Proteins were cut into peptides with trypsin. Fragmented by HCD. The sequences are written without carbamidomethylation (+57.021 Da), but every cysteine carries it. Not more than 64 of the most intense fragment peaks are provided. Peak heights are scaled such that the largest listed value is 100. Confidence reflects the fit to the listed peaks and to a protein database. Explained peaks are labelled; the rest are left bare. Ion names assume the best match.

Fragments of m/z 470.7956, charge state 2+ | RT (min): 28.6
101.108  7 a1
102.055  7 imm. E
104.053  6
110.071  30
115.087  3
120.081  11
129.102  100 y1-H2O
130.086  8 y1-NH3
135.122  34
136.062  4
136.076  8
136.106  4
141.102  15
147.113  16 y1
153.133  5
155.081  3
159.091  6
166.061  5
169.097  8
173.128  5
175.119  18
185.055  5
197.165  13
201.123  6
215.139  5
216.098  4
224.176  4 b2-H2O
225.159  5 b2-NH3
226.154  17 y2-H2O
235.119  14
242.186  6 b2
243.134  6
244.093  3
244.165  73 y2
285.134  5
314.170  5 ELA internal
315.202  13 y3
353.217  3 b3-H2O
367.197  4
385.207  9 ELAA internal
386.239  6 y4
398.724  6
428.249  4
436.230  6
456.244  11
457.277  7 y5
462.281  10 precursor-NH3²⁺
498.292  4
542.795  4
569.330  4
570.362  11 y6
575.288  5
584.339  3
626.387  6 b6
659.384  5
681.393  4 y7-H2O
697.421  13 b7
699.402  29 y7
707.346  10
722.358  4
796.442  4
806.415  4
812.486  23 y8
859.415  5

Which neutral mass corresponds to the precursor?
939.577 Da. Working: subtract the proton mass 1.00728 from the m/z, then multiply by 2.

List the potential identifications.
  KLELAAAPK	99%

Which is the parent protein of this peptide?
Titin (Ttn, A2ASS6), residues 14782 to 14790.

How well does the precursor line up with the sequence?
From the calculated m/z, 470.7949, an error of +1.4 ppm follows.

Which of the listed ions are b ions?
b2, b6 and b7.